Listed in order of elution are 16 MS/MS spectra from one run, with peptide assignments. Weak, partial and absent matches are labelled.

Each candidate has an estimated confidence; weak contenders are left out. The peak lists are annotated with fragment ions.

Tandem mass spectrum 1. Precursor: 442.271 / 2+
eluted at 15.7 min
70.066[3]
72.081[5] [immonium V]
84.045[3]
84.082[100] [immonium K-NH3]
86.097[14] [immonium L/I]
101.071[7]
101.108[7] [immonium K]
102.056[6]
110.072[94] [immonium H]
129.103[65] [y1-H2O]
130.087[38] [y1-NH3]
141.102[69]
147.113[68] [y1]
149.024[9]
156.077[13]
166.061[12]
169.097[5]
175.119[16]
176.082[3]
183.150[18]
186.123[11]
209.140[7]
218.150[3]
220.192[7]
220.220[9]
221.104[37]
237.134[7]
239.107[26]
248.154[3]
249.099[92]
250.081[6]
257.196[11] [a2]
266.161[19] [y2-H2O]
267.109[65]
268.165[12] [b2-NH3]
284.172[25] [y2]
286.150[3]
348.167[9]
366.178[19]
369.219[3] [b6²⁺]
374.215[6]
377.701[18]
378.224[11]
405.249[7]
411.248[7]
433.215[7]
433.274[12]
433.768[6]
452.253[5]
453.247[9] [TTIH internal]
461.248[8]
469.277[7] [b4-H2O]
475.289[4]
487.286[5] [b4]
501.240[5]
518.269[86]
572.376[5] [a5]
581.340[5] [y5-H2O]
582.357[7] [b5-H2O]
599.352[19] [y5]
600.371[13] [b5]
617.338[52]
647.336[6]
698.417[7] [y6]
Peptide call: K[Carbamidomethyl]VTTIHK [85%]; none of these [15%]
Calculated mass: 882.5287 Da
Share of listed intensity explained: 43%
Residues the ladder does not order: none

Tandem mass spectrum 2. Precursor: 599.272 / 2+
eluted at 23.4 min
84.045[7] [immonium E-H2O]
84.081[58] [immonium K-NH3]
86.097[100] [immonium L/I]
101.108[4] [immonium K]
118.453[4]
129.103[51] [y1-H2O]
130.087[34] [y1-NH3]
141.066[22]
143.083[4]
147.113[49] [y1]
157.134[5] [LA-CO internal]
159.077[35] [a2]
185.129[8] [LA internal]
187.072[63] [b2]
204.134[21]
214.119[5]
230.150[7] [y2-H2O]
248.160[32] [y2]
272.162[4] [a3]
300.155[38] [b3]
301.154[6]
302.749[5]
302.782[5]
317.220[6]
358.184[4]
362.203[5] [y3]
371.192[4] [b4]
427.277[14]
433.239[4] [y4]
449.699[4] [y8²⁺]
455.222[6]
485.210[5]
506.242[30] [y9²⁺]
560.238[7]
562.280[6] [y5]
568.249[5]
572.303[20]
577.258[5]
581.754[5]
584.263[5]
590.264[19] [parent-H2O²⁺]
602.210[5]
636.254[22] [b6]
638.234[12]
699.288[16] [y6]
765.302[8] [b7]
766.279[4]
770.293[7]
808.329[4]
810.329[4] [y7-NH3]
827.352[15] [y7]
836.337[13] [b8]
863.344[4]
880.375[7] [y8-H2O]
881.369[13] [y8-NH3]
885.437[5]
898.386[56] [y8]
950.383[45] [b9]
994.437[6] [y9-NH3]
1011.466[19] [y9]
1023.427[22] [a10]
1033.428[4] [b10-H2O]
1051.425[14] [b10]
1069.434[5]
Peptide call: GELAQDEANTK and a sodium ion in place of a proton (+21.982 Da), position not fixed by the fragments [90%]

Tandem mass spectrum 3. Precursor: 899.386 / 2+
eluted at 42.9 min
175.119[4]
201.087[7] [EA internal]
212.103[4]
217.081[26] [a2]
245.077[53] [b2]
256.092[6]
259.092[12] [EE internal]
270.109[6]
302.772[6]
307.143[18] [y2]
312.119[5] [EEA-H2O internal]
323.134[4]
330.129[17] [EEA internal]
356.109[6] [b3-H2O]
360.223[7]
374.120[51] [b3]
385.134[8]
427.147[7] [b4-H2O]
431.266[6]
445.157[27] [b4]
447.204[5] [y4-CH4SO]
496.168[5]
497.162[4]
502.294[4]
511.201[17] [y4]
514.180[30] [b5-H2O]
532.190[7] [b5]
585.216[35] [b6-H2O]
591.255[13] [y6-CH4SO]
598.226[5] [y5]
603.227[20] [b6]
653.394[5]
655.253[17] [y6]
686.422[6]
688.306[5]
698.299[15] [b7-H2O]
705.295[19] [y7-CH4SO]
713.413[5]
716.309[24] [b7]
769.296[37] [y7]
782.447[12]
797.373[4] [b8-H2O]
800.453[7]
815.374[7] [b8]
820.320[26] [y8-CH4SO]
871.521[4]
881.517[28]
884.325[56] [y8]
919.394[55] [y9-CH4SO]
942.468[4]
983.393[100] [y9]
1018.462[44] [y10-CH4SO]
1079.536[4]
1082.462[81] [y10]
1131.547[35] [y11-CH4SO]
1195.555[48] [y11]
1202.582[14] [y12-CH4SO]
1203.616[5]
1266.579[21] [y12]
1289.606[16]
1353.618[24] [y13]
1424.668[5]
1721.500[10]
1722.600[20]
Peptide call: DEEASALVVDNGSGM[Oxidation]C[Carbamidomethyl]K [99%]
Calculated mass: 1796.7557 Da
Share of listed intensity explained: 83%
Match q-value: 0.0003
Residues the ladder does not order: D1-E2, G14-M15, C16-K17

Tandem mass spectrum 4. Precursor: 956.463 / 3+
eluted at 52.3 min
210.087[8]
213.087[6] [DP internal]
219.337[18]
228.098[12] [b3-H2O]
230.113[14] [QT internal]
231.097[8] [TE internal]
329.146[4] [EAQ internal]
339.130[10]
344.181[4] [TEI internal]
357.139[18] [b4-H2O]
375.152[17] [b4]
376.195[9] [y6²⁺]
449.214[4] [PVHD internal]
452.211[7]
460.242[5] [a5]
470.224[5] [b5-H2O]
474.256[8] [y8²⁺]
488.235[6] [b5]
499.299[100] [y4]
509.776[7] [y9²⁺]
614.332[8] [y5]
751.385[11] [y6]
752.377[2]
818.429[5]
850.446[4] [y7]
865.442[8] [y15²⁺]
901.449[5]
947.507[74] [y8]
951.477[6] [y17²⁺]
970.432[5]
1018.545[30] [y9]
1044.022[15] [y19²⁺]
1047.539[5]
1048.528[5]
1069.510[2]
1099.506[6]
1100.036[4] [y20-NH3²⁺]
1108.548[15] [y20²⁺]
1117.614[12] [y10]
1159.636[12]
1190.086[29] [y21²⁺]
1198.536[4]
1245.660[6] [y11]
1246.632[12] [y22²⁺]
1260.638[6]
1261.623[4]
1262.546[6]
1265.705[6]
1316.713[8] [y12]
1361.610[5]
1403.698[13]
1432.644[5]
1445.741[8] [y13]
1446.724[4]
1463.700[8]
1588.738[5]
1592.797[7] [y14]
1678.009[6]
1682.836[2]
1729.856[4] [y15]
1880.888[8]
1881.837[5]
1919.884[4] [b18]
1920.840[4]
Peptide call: GSTEIYEGQTAHFEAQVAPVHDPNLR selected as M+1 [99%]
Calculated mass: 2865.3682 Da
Share of listed intensity explained: 73%
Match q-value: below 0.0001
Residues the ladder does not order: G1-E4, G8-Q9, T10-A11, P23-R26

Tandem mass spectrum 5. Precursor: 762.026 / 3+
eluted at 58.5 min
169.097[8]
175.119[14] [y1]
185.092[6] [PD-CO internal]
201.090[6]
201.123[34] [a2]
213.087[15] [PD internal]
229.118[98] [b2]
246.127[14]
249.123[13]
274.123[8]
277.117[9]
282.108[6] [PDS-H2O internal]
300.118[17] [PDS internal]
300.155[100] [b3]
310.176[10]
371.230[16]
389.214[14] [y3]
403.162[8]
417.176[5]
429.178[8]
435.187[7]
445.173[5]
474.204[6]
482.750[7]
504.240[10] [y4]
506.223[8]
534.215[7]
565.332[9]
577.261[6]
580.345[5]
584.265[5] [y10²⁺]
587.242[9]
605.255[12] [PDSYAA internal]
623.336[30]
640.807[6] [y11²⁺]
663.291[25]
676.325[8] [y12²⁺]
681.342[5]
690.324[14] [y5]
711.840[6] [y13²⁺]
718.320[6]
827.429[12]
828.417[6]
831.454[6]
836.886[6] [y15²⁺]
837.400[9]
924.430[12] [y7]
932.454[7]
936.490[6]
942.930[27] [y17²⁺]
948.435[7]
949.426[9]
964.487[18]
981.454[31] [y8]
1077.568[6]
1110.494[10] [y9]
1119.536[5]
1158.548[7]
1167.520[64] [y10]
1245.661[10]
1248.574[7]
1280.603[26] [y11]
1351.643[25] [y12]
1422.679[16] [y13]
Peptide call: VEAVPDSYAALGEGPHWDVDR selected as M+1 [99%]
Calculated mass: 2282.0604 Da
Share of listed intensity explained: 62%
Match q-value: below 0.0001
Residues the ladder does not order: V1-E2, P5-D6, S7-Y8, P15-H16, V19-D20

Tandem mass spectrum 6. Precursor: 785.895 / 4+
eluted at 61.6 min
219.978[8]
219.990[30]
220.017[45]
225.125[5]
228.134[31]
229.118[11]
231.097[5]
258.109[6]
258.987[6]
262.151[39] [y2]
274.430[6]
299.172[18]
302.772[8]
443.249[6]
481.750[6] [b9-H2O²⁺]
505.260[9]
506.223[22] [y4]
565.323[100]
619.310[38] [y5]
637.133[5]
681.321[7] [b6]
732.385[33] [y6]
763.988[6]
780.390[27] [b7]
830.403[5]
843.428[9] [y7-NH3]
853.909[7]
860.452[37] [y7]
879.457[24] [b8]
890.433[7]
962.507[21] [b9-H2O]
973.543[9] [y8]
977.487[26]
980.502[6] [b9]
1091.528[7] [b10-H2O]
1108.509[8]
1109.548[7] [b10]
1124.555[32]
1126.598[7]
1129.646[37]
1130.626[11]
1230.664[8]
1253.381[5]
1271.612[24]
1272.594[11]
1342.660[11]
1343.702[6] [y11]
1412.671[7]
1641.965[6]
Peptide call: VIDHTDVVTETQNEQSLEQIQLLEDSR selected as M+1 [85%]; none of these [15%]
Calculated mass: 3138.5317 Da
Share of listed intensity explained: 37%
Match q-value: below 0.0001
Residues the ladder does not order: V1-D6, T11-S16, L17-Q19, E24-D25, S26-R27

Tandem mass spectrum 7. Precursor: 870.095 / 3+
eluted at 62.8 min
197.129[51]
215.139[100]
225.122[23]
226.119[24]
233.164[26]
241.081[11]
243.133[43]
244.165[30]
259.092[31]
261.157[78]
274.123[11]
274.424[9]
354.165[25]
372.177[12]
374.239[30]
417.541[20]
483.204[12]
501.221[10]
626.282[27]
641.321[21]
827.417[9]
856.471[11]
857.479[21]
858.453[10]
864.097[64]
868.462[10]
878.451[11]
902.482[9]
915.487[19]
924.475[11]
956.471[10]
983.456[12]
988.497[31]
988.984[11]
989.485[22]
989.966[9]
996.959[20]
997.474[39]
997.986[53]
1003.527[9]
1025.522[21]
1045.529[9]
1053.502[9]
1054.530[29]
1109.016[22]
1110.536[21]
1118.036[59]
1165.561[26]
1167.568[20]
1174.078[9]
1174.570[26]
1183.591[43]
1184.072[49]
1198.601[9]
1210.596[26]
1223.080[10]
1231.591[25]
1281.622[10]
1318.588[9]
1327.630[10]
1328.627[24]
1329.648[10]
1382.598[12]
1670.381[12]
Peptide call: no reliable match

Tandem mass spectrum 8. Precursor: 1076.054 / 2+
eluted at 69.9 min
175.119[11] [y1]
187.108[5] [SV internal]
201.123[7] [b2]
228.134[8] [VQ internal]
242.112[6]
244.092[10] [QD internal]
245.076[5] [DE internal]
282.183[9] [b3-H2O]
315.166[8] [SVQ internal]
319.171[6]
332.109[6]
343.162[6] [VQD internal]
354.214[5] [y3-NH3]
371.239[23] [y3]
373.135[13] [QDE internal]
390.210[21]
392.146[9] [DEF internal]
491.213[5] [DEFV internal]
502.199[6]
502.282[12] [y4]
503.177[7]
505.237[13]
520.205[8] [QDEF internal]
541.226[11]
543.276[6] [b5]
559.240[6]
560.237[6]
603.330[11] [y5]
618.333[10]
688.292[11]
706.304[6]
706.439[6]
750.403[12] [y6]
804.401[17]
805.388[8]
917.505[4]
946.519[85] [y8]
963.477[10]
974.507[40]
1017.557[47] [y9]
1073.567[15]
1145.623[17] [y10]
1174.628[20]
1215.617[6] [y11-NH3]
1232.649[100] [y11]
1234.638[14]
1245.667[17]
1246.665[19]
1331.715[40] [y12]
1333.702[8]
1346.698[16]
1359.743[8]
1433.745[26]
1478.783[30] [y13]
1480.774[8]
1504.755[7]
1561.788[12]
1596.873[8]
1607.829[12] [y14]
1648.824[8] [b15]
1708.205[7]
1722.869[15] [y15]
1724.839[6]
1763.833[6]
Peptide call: ISVQDEFVSQAPVFTMPVR selected as M+1 [99%]
Calculated mass: 2149.0878 Da
Share of listed intensity explained: 57%
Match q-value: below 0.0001
Residues the ladder does not order: I1-S2, V3-Q4, P12-V13, P17-V18

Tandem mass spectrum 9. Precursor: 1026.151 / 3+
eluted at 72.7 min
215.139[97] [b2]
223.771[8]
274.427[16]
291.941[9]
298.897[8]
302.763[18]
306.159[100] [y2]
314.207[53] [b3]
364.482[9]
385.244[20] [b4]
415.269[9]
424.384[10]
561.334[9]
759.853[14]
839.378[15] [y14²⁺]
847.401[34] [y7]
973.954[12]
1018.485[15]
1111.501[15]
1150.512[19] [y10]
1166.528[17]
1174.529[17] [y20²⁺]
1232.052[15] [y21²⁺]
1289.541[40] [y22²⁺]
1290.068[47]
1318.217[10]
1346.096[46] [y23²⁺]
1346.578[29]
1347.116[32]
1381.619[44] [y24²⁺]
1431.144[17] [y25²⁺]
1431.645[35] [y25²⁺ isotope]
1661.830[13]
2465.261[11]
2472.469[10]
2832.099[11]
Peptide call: TLVALDDQGEQLDRIEEGMDQINADMR selected as M+1 [90%]
Calculated mass: 3074.4285 Da
Share of listed intensity explained: 62%
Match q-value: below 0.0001
Residues the ladder does not order: T1-L2, Q8-D13, R14-E17, G18-D20, Q21-D25, M26-R27

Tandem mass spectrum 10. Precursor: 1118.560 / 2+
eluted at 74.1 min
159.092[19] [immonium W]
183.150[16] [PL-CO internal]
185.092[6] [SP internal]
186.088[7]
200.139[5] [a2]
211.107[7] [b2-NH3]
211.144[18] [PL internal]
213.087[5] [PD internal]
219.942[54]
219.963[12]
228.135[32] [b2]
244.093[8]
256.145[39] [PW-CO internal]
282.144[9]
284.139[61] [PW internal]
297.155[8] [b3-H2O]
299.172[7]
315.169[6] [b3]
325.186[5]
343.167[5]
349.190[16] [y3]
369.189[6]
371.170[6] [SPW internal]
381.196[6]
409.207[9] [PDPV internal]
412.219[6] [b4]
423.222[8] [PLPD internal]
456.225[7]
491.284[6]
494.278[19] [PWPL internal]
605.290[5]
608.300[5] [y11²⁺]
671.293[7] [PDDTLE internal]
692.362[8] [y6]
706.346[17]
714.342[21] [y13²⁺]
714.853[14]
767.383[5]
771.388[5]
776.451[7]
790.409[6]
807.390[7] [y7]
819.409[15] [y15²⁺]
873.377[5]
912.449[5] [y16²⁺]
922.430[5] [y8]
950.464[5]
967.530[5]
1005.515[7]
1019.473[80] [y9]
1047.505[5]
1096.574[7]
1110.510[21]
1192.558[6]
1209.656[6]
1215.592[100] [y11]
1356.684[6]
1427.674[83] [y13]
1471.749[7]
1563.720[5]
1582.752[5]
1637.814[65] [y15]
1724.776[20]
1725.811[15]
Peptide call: NLSPWPLPDPVPDDTLEMAK selected as M+1 [99%]
Calculated mass: 2234.0929 Da
Share of listed intensity explained: 69%
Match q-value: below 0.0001
Residues the ladder does not order: N1-L2, P6-L7, P8-D9, P10-V11, T15-E17, M18-K20

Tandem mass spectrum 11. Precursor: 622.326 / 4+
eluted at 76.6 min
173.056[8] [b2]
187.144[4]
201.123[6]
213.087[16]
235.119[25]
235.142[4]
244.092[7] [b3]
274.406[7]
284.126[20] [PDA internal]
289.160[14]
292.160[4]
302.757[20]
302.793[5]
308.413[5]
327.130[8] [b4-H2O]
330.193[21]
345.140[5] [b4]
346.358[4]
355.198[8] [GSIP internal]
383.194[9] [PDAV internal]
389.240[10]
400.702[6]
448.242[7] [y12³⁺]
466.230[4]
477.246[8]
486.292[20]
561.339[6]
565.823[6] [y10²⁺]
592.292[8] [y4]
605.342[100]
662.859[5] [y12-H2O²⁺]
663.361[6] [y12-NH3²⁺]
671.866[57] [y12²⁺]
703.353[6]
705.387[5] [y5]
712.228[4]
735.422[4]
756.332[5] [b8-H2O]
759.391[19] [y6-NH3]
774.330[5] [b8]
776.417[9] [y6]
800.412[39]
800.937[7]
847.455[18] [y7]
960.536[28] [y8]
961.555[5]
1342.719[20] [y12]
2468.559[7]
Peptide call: DGATLQMGIGSIPDAVLAALHNH[Carbamidomethyl]K [15%]; DGATLQMGIGSIPDAVLAALH[Carbamidomethyl]NHK [15%]; none of these [70%]

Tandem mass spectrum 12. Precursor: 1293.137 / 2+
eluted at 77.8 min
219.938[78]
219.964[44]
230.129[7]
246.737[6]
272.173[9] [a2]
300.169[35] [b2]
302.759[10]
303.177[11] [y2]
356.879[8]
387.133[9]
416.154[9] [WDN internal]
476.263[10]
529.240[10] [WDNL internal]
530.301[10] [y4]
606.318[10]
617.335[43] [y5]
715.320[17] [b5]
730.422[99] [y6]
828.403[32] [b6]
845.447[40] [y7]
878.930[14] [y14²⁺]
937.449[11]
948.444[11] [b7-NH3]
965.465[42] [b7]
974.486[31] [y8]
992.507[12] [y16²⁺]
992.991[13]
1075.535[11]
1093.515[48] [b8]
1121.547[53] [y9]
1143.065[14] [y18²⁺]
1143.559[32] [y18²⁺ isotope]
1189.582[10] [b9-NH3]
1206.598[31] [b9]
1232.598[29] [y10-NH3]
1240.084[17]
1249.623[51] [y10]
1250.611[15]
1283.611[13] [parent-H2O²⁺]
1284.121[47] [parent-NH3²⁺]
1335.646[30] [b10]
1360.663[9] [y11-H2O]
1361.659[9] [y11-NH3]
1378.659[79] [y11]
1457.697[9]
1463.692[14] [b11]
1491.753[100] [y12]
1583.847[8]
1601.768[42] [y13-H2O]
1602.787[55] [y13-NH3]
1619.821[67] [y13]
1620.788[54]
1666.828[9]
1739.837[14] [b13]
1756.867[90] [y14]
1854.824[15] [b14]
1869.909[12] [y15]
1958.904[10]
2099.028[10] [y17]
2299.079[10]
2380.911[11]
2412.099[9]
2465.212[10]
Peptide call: LWWDNLHQLEQFEDLSNIQR selected as M+1 [99%]
Calculated mass: 2583.2506 Da
Share of listed intensity explained: 77%
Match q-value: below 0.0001
Residues the ladder does not order: L1-W2, N17-I18, Q19-R20

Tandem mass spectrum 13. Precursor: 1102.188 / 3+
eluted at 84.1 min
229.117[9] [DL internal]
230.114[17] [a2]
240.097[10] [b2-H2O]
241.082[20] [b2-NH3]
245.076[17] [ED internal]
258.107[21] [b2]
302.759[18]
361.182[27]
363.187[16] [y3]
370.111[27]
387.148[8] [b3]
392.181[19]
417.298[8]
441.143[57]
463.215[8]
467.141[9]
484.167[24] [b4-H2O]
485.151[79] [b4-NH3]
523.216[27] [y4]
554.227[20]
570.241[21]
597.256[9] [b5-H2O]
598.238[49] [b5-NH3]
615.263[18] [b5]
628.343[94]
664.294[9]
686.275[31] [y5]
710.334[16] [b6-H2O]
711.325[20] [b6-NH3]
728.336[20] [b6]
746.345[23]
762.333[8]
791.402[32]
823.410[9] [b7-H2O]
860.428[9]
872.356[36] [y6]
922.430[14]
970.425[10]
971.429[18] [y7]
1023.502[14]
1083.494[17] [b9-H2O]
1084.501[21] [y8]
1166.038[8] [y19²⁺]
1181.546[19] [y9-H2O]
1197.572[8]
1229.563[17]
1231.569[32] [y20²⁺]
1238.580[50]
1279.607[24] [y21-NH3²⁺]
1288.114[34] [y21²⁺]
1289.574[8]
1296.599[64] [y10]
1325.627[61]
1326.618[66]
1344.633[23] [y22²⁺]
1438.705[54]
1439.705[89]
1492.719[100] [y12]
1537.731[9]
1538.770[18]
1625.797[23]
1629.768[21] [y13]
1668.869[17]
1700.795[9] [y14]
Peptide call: QEEDLLIMEC[Carbamidomethyl]VLEAHPVPDIVWYC[Carbamidomethyl]SEK selected as M+2 [99%]
Calculated mass: 3301.5345 Da
Share of listed intensity explained: 50%
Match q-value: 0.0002
Residues the ladder does not order: Q1-E2, D4-L5, E9-E13, P16-V17, P18-D19, S25-K27

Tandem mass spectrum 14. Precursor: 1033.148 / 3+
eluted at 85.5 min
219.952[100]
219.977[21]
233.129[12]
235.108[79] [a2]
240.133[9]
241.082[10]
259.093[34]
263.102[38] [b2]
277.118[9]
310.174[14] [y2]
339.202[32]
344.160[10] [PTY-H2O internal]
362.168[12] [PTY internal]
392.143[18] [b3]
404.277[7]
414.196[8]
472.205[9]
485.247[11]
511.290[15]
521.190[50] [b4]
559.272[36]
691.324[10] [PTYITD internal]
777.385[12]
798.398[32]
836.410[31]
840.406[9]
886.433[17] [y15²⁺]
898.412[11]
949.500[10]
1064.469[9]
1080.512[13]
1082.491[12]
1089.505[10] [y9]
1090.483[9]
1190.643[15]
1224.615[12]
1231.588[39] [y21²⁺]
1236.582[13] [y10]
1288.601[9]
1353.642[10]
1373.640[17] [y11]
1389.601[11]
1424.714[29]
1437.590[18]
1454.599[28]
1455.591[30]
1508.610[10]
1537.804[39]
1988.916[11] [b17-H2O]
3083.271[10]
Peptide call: DFEELPTYITDGLEVHFATTYEDVYK selected as M+2 [90%]
Calculated mass: 3094.4335 Da
Share of listed intensity explained: 33%
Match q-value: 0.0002
Residues the ladder does not order: D1-F2, P6-D11, G12-V15, A18-V24, Y25-K26

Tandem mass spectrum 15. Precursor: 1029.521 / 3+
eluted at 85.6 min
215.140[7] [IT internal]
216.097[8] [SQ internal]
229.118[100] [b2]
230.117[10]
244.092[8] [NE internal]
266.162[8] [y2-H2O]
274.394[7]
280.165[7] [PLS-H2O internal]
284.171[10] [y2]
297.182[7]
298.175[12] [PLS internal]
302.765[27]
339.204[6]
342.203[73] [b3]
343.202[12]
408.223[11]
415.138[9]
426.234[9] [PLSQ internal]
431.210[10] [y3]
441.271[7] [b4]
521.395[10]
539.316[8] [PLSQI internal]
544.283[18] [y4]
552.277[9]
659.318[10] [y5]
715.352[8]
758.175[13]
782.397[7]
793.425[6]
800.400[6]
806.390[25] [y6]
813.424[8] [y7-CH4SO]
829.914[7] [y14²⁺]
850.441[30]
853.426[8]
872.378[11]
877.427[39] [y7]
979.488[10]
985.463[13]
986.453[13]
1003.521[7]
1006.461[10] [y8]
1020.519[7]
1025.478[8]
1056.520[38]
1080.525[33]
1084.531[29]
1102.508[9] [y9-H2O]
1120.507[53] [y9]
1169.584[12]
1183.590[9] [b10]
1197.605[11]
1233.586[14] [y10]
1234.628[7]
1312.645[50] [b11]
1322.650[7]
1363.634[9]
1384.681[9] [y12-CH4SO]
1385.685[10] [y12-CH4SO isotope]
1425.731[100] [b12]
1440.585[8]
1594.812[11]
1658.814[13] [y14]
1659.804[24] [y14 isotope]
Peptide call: DLLVDEFITHELPLSQINEAFDLM[Oxidation]HK selected as M+3 [98%]
Calculated mass: 3082.5321 Da
Share of listed intensity explained: 62%
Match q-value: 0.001
Residues the ladder does not order: D1-L2, D5-H10, P13-Q16, H25-K26

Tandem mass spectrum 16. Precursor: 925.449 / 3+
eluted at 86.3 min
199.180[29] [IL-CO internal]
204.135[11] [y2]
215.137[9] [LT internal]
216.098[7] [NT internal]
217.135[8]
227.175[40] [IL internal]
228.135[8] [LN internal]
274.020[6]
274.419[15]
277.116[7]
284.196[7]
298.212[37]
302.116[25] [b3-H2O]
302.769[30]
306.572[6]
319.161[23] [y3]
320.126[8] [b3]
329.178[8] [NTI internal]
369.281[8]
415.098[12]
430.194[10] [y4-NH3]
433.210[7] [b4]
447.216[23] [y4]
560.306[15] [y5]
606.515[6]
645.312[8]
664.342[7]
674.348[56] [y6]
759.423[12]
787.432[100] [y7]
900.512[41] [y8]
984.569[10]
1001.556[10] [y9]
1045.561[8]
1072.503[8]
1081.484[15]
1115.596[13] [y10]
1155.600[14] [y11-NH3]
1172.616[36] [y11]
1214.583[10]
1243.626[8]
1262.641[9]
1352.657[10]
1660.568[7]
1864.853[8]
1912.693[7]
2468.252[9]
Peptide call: TSMLTFFNQTSDDLGNTILNLQDGK selected as M+1 [80%]; TSMLTFFN[Deamidated]QTSDDLGNTILNLQDGK [15%]

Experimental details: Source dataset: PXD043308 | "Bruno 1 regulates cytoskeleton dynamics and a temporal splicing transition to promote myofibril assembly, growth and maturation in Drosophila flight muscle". Sample source (organism): Drosophila melanogaster. The proteins had been digested by trypsin. Instrument used: Q Exactive HF. Fragmentation used: HCD.